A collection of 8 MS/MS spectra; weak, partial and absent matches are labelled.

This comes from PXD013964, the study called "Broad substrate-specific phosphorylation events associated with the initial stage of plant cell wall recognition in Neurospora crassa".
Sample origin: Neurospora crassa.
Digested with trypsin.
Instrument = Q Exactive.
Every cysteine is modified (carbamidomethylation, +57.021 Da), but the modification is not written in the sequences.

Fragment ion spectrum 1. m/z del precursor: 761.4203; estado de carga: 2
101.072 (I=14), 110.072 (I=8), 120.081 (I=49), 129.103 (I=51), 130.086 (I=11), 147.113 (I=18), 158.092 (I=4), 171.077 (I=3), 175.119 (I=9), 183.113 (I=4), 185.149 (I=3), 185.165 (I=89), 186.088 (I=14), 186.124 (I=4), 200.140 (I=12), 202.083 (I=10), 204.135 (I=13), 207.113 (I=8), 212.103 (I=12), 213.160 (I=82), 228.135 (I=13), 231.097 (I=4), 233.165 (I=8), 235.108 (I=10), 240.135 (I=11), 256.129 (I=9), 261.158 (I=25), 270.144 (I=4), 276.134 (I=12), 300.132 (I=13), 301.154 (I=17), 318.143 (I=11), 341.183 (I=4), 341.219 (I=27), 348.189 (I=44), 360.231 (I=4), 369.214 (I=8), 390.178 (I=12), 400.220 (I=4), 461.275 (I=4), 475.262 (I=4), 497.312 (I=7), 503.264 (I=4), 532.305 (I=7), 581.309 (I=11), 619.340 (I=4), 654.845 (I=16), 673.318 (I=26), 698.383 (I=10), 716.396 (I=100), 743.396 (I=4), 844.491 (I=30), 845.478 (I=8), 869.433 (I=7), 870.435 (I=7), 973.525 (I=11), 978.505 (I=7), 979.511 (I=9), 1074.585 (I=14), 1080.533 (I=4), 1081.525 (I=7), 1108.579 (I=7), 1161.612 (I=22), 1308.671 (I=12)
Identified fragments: 147.113 = y1+ +K | 204.135 = y2+ +G | 261.158 = y3+ +G | 348.189 = y4+ +S | 461.275 = y5+ +L | 532.305 = y6+ +A | 619.340 = y7+ +S | 716.396 = y8+ +P | 844.491 = y9+ +K | 973.525 = y10+ +E | 1074.585 = y11+ +T | 1161.612 = y12+ +S | 581.309 = y12++ | 1308.671 = y13+ +F | 654.845 = y13++ | 213.160 = b2+ +VL | 360.231 = b3+ +F | 129.103 = y1-H2O+ | 130.086 = y1-NH3+ | 186.124 = y2-H2O+ | 698.383 = y8-H2O+ | 185.165 = a2+ | 202.083 = internal-SGG | 207.113 = internal-FS-CO | 231.097 = internal-TE | 235.108 = internal-FS | 256.129 = internal-PSA | 369.214 = internal-PSAL | 120.081 = F immonium
Peptide candidates:
#1 VLFSTEKPSALSGGK via the M+1 peak 0.99

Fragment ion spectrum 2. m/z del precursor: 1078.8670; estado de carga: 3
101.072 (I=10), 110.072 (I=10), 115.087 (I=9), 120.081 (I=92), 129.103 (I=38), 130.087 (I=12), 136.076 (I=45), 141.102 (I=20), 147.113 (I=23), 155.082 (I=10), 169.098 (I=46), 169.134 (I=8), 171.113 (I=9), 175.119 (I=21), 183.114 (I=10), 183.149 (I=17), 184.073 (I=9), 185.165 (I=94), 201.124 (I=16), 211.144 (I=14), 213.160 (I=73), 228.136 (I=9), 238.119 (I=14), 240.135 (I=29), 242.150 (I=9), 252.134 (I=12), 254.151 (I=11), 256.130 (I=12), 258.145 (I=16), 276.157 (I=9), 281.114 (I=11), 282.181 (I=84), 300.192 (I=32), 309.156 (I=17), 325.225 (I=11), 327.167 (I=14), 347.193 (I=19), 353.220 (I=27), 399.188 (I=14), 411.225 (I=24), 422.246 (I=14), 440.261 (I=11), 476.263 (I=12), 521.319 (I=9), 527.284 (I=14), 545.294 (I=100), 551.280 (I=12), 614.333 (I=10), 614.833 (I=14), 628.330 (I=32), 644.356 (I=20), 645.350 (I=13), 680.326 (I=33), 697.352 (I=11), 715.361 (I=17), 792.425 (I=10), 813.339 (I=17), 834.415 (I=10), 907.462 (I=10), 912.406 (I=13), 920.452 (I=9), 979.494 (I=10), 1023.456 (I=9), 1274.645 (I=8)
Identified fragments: 147.113 = y1+ +K | 276.157 = y2+ +E | 347.193 = y3+ +A | 545.294 = y5+ +PT | 813.339 = y7+ +ST(ph) | 912.406 = y8+ +V | 213.160 = b2+ +VL | 300.192 = b3+ +S | 129.103 = y1-H2O+ | 130.087 = y1-NH3+ | 258.145 = y2-H2O+ | 527.284 = y5-H2O+ | 628.330 = y6-H3PO4+ | 715.361 = y7-H3PO4+ | 282.181 = b3-H2O+ | 353.220 = b4-H2O+ | 185.165 = a2+ | 141.102 = internal-AP-CO | 155.082 = internal-GP | 169.098 = internal-AP | 183.114 = internal-LS-H2O | 201.124 = internal-LS | 228.136 = internal-QV | 238.119 = internal-SAP-H2O | 240.135 = internal-APA | 242.150 = internal-LQ | 256.130 = internal-SAP | 327.167 = internal-SAPA | 399.188 = internal-PTAE | 411.225 = internal-PALE | 101.072 = Q immonium | 120.081 = F immonium | 136.076 = Y immonium
Peptide candidates:
#1 VLSAPALETGPDKFFAAYGGSLQVST(ph)PTAEK via the M+2 peak 0.85
#2 VLSAPALETGPDKFFAAYGGSLQVS(ph)TPTAEK via the M+2 peak 0.05
Localization is not certain.

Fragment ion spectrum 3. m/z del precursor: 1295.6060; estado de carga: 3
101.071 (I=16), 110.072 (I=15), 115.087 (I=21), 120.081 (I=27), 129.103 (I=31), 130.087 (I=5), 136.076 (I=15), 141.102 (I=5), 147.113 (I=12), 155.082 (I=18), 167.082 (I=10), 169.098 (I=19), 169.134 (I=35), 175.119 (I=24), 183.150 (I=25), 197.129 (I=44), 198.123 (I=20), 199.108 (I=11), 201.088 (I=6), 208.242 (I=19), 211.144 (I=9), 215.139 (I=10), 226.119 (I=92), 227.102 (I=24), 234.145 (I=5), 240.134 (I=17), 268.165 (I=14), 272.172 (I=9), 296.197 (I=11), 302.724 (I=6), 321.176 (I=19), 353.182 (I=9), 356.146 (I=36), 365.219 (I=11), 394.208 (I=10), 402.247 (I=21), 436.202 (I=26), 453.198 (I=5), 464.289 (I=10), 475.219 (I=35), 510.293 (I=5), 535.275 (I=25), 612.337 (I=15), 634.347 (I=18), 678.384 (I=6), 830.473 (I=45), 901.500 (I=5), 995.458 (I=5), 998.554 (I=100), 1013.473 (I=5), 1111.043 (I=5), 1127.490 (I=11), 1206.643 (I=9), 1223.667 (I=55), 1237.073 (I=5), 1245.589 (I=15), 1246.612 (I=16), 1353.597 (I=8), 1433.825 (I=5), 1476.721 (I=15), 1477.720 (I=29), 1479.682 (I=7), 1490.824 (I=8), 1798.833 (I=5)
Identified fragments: 147.113 = y1+ +K | 234.145 = y2+ +S | 321.176 = y3+ +S | 436.202 = y4+ +D | 535.275 = y5+ +V | 634.347 = y6+ +V | 830.473 = y8+ +PV | 901.500 = y9+ +A | 998.554 = y10+ +P | 1223.667 = y12+ +PQ | 612.337 = y12++ | 1490.824 = y15+ +GPL | 129.103 = y1-H2O+ | 130.087 = y1-NH3+ | 1206.643 = y12-NH3+ | 353.182 = b3-H2O+ | 1127.490 = b10-H3PO4+ | 1353.597 = b12-H3PO4+ | 215.139 = a2+ | 268.165 = internal-LGP | 296.197 = internal-PVV | 356.146 = internal-EPE | 365.219 = internal-GPLP | 394.208 = internal-PQPA | 453.198 = internal-PEPE | 464.289 = internal-PAPVV | 475.219 = internal-PVYD | 510.293 = internal-PVVVD | 101.071 = Q immonium | 136.076 = Y immonium
Peptide candidates:
#1 ELQGDEKEDT(ph)PEPEEPVYDLGPLPQPAPVVVDSSK via the M+1 peak 0.85
#2 ELQGDEKEDTPEPEEPVY(ph)DLGPLPQPAPVVVDSSK via the M+1 peak 0.05
Localization is not certain.

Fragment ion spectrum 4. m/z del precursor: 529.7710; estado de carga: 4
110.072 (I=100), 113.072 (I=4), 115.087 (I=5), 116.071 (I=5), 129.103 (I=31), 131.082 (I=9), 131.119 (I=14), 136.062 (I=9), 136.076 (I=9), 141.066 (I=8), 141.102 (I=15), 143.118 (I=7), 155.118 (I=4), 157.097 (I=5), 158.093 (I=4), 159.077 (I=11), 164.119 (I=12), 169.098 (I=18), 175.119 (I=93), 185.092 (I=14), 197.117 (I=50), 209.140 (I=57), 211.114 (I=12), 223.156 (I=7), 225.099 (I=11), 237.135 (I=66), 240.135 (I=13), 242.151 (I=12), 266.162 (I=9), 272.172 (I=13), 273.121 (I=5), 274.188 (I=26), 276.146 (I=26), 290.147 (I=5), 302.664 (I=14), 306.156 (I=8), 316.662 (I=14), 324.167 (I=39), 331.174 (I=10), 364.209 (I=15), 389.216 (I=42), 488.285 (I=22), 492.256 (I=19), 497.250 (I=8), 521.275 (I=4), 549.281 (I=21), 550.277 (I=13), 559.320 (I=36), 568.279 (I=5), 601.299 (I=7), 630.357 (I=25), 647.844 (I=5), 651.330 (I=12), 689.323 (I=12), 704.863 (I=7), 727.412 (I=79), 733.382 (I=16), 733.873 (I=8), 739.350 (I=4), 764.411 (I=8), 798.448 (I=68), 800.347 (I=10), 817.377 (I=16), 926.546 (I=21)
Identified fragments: 175.119 = y1+ +R | 290.147 = y2+ +D | 389.216 = y3+ +V | 488.285 = y4+ +V | 559.320 = y5+ +A | 630.357 = y6+ +A | 727.412 = y7+ +P | 364.209 = y7++ | 798.448 = y8+ +A | 926.546 = y9+ +K | 647.844 = y13++ | 704.863 = y14++ +N | 733.382 = y15++ +G | 237.135 = b2+ +HV | 324.167 = b3+ +S | 211.114 = b4++ +P | 492.256 = b5+ +A | 549.281 = b6+ +G | 158.093 = y1-NH3+ | 273.121 = y2-NH3+ | 306.156 = b3-H2O+ | 316.662 = b7-H2O++ | 209.140 = a2+ | 131.082 = internal-GT-CO | 141.066 = internal-GT-H2O | 141.102 = internal-PA-CO | 157.097 = internal-SP-CO | 159.077 = internal-GT | 169.098 = internal-PA | 185.092 = internal-SP | 225.099 = internal-SH | 240.135 = internal-APA | 242.151 = internal-AAV | 266.162 = internal-HK | 110.072 = H immonium
Peptide candidates:
#1 HVSPAGTGNGSSHKAPAAVVDR via the M+1 peak 0.70
#2 HVSPAGTGN(deam)GSSHKAPAAVVDR 0.30
Either deamidation, or the instrument picked a heavier isotope.

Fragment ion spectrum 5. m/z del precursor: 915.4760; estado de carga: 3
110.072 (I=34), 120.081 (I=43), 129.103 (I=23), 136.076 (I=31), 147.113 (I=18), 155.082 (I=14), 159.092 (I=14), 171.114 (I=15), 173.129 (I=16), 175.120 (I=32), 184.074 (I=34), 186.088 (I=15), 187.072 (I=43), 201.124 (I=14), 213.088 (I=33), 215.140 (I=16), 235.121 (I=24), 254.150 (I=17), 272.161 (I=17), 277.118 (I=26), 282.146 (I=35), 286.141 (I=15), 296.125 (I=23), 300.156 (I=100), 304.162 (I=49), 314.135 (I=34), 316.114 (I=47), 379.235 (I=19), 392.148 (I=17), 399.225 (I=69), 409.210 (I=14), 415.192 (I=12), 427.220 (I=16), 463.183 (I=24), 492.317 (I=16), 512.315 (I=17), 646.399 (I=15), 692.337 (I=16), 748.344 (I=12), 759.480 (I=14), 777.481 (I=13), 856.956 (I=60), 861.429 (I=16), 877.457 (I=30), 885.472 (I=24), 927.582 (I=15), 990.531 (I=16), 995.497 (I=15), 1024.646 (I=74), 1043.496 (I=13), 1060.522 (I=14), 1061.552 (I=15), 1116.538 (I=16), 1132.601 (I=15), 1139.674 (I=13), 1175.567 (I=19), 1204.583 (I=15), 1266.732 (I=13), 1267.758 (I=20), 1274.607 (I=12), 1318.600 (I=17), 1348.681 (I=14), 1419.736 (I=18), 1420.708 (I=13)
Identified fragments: 175.120 = y1+ +R | 692.337 = y6+ | 877.457 = y8+ +GK | 990.531 = y9+ +L | 1132.601 = y11+ +AA | 1348.681 = y13+ +TD | 1419.736 = y14+ +A | 856.956 = y17++ +PPV | 885.472 = y18++ +G | 995.497 = y20++ +GY | 215.140 = b2+ +LT | 427.220 = b4+ +PD | 409.210 = b4-H2O+ | 399.225 = a4+ | 254.150 = internal-VAT-H2O | 272.161 = internal-VAT | 296.125 = internal-TPD-H2O | 314.135 = internal-TPD | 136.076 = Y immonium
Peptide candidates:
#1 LTPDTLLGYGPPVATDAALGKVESAMR via the M+1 peak 0.90

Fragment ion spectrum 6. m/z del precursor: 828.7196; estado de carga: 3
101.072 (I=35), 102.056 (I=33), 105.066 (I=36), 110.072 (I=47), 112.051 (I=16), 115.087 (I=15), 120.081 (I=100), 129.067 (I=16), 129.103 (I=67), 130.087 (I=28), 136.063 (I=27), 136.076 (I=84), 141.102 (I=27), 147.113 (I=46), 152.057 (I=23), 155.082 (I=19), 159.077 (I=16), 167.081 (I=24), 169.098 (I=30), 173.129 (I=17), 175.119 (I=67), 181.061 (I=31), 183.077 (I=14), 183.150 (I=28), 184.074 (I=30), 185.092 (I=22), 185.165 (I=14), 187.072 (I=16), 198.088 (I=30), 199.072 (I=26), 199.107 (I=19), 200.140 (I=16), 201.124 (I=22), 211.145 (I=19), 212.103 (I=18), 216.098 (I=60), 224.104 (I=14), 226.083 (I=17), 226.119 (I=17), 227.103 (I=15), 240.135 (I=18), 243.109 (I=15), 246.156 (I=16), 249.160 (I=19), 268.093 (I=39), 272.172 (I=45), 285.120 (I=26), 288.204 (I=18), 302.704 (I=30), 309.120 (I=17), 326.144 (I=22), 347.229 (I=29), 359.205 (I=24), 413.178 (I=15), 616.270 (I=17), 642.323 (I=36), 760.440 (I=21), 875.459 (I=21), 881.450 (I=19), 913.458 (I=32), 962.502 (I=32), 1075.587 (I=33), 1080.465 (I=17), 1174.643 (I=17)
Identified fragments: 147.113 = y1+ +K | 347.229 = y3+ +SL | 760.440 = y6+ +HYI | 875.459 = y7+ +D | 962.502 = y8+ +S | 1075.587 = y9+ +L | 1174.643 = y10+ +V | 216.098 = b2+ +SQ | 129.103 = y1-H2O+ | 130.087 = y1-NH3+ | 198.088 = b2-H2O+ | 199.072 = b2-NH3+ | 285.120 = b3-H3PO4+ | 413.178 = b4-H3PO4+ | 101.072 = Q immonium | 102.056 = E immonium | 110.072 = H immonium | 136.076 = Y immonium
Peptide candidates:
#1 SQS(ph)QQGENQELVLSDHYISLK via the M+1 peak 0.90

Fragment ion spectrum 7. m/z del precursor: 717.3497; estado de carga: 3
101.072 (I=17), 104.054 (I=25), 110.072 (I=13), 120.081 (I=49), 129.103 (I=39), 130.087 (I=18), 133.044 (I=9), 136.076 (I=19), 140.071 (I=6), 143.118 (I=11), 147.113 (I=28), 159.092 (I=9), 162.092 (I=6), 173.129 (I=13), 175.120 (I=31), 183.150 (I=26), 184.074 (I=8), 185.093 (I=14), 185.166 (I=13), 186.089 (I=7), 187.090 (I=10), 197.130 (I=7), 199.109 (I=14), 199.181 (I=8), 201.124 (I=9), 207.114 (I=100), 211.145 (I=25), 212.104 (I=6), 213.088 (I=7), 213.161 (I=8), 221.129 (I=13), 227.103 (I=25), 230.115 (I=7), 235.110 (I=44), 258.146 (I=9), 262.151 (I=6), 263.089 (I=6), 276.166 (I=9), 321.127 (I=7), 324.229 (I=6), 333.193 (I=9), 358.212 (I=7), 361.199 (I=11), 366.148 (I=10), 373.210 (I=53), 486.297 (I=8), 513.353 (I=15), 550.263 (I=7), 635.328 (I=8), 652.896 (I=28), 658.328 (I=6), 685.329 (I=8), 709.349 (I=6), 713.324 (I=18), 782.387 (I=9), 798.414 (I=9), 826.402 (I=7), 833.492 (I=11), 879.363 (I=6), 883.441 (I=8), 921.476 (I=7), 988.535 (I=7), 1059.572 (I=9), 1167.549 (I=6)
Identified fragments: 147.113 = y1+ +K | 373.210 = y3+ +PE | 486.297 = y4+ +L | 235.110 = b2+ +SF | 366.148 = b3+ +M | 129.103 = y1-H2O+ | 130.087 = y1-NH3+ | 258.146 = y2-H2O+ | 883.441 = y16-H2O++ | 207.114 = a2+ | 212.104 = internal-TAG-H2O | 230.115 = internal-TAG | 324.229 = internal-LLP | 101.072 = Q immonium | 104.054 = M immonium | 110.072 = H immonium | 120.081 = F immonium
Peptide candidates:
#1 SFMMTTAGQIDHETLLPEK via the M+1 peak 0.80
#2 something else 0.20

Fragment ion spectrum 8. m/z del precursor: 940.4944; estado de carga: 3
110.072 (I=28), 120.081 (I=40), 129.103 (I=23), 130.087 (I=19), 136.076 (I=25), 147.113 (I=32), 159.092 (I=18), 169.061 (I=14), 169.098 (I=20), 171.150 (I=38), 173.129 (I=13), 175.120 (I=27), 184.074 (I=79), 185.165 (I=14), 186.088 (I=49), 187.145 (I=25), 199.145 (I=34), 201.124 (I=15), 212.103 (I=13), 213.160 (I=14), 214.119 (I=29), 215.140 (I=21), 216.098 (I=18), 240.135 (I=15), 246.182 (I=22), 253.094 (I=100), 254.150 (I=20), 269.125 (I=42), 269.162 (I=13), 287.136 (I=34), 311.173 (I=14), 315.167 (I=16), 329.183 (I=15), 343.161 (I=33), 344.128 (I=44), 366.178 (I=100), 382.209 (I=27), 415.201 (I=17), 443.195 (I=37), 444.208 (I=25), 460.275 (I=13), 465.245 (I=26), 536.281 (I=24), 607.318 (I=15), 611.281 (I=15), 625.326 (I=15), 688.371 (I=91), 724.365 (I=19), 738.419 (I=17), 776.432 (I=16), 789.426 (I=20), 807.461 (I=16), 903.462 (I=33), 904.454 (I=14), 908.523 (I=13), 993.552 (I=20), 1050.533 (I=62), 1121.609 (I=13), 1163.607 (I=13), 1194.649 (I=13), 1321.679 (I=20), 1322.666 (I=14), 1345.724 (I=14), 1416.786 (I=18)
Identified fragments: 147.113 = y1+ +K | 246.182 = y2+ +V | 173.129 = y3++ +V | 460.275 = y4+ +D | 688.371 = y6+ +PM | 789.426 = y7+ +T | 903.462 = y8+ +N | 1050.533 = y9+ +F | 1163.607 = y10+ +I | 1321.679 = y12+ +GT | 186.088 = b2+ +GQ | 287.136 = b3+ +T | 129.103 = y1-H2O+ | 130.087 = y1-NH3+ | 169.061 = b2-NH3+ | 269.125 = b3-H2O+ | 382.209 = b4-H2O+ | 611.281 = b6-H2O+ | 724.365 = b7-H2O+ | 214.119 = internal-VGG | 216.098 = internal-GGT | 311.173 = internal-TIN-H2O | 315.167 = internal-GTVG | 329.183 = internal-TIN | 343.161 = internal-IND | 344.128 = internal-PMD | 443.195 = internal-PMDV | 444.208 = internal-TIND | 120.081 = F immonium
Peptide candidates:
#1 GQTINDIIAGTVGGTVGTIFNTPMDVVK via the M+1 peak 0.90